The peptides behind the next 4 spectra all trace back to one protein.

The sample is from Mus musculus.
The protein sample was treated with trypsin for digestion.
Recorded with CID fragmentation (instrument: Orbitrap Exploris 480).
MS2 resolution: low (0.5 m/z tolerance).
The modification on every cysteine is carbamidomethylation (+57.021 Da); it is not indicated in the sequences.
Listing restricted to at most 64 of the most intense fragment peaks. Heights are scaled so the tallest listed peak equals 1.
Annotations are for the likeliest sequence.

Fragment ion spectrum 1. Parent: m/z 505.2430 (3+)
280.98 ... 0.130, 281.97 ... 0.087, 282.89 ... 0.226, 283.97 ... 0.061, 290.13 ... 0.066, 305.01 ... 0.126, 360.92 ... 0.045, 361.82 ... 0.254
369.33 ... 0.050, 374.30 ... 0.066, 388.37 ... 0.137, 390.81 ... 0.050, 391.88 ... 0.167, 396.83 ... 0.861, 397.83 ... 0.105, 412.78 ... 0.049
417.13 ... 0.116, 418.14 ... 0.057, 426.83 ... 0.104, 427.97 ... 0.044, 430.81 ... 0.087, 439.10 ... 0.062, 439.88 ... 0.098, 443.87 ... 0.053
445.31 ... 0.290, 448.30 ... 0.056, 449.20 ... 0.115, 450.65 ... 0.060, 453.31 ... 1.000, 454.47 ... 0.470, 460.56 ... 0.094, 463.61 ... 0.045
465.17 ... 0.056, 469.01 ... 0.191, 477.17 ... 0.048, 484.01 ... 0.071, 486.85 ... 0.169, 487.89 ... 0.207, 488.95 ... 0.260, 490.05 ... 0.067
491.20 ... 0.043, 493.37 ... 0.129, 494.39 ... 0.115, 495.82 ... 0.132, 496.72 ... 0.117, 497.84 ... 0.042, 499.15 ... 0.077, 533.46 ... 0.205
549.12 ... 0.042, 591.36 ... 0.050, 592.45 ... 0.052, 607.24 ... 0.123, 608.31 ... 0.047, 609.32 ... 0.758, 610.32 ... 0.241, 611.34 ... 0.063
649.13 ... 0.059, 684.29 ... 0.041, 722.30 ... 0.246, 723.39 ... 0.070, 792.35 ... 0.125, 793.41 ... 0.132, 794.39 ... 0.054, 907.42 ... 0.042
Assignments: 449.20 is y4 | 609.32 is y5 | 722.30 is y6 | 793.41 is y7 | 907.42 is y8 | 607.24 is b6 | 792.35 is b8 | 396.83 is b8^2 | 453.31 is b9^2 | 533.46 is b10^2 | 684.29 is b13^2 | 608.31 is b6 iso1 | 610.32 is y5 iso1 | 723.39 is y6 iso1 | 794.39 is y7 iso1
Plausible peptides:
  GHDSPINAICTNSK: high

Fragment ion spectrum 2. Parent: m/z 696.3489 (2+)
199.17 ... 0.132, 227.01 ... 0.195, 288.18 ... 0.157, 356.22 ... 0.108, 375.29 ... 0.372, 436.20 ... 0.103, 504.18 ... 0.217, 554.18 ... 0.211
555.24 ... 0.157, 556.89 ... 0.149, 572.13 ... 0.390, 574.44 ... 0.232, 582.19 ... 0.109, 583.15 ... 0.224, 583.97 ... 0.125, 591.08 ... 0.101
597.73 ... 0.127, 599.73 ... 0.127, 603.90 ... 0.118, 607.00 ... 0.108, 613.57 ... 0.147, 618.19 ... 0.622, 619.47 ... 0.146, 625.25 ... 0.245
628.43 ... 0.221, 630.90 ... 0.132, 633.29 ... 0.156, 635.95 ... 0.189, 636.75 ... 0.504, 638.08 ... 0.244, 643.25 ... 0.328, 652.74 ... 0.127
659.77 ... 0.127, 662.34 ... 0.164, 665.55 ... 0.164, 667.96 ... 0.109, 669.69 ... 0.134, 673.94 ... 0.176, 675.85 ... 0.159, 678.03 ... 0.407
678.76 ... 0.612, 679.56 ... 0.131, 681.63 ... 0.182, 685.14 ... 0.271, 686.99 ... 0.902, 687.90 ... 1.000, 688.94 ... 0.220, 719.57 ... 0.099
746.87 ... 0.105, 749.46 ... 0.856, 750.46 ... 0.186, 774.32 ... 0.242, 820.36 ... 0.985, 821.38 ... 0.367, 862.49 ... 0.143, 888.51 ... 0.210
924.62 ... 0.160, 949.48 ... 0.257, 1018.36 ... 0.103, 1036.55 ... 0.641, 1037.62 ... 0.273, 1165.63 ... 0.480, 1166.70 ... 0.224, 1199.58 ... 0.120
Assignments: 288.18 is y2 | 375.29 is y3 | 504.18 is y4 | 618.19 is y5 | 749.46 is y6 | 820.36 is y7 | 949.48 is y8 | 1036.55 is y9 | 1165.63 is y10 | 227.01 is b2 | 356.22 is b3 | 572.13 is b5 | 643.25 is b6 | 774.32 is b7 | 888.51 is b8 | 554.18 is b5-18 | 625.25 is b6-18 | 1199.58 is b11-18 | 199.17 is a2 | 686.99 is precursor-18^2 | 750.46 is y6 iso1 | 821.38 is y7 iso1 | 1037.62 is y9 iso1 | 1166.70 is y10 iso1
Plausible peptides:
  LLESEAMNESLR: high

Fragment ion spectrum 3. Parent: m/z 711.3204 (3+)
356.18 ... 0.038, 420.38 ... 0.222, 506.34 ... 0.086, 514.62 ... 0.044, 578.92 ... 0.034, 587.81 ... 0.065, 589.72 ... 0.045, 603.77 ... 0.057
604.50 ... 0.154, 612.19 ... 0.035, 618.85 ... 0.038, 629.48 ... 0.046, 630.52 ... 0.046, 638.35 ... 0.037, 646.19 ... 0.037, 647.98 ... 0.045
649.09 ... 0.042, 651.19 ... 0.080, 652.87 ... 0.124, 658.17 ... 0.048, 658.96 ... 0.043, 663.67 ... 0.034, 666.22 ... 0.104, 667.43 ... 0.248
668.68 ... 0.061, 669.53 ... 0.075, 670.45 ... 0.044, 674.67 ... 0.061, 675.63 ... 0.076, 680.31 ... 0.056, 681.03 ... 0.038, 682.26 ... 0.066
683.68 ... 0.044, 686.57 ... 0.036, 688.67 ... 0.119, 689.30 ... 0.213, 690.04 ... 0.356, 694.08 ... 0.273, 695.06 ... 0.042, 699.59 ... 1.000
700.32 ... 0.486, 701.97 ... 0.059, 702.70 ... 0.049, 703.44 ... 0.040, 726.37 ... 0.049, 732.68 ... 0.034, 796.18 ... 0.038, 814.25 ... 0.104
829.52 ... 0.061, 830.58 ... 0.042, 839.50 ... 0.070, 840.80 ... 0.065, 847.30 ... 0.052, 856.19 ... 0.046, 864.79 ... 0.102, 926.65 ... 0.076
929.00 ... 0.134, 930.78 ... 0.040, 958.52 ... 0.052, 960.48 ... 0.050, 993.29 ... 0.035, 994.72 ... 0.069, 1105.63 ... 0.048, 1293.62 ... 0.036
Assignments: 506.34 is y4 | 669.53 is y5 | 829.52 is y6 | 958.52 is y7 | 1105.63 is y8 | 1293.62 is y10 | 726.37 is b6 | 839.50 is b7 | 420.38 is b7^2 | 926.65 is b8 | 514.62 is b9^2 | 732.68 is b12^2 | 814.25 is b13^2 | 864.79 is b14^2 | 929.00 is b15^2 | 667.43 is y16-18^3 or y16-17^3 | 830.58 is y6 iso1
Plausible peptides:
  DRVLQNLSTM(ox)ECYTEEK: high

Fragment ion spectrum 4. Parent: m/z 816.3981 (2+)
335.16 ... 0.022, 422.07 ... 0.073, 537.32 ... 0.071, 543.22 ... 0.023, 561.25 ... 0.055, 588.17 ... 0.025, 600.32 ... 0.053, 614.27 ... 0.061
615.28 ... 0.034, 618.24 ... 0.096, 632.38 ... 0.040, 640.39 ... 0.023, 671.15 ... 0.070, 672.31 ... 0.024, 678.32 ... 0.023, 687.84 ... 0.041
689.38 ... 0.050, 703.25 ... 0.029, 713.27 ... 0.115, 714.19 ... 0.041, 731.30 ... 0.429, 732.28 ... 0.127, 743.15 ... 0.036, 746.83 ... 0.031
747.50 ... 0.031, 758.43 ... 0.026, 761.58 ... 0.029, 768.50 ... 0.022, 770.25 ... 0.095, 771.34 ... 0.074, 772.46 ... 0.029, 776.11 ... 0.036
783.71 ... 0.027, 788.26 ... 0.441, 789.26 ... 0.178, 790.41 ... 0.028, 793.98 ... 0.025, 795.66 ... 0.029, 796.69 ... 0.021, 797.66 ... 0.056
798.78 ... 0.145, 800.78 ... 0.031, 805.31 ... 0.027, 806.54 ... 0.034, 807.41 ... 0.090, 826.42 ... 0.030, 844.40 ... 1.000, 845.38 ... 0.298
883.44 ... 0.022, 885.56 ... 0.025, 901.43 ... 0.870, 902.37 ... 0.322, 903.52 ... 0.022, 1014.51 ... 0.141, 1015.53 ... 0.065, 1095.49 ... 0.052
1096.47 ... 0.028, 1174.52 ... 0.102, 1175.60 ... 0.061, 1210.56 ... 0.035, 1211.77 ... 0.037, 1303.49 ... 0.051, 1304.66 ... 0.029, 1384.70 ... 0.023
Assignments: 335.16 is y3 | 422.07 is y4 | 537.32 is y5 | 747.50 is y7 | 844.40 is y8 | 901.43 is y9 | 1014.51 is y10 | 1174.52 is y11 | 1303.49 is y12 | 687.84 is y13^2 | 618.24 is b6 | 731.30 is b7 | 788.26 is b8 | 1095.49 is b11 | 1210.56 is b12 | 1384.70 is b14 | 632.38 is y6-18 | 826.42 is y8-18 | 883.44 is y9-18 | 600.32 is b6-18 | 713.27 is b7-18 | 770.25 is b8-18 | 703.25 is a7 | 807.41 is precursor-18^2 | 714.19 is b7-18 iso1 | 732.28 is b7 iso1 | 789.26 is b8 iso1 | 845.38 is y8 iso1 | 902.37 is y9 iso1 | 1015.53 is y10 iso1 | 1096.47 is b11 iso1 | 1175.60 is y11 iso1 | 1304.66 is y12 iso1
Plausible peptides:
  AVSAECLGPPLDSSTK: high

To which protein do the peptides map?
Kinesin-like protein KIF21B (Kif21b, Q9QXL1).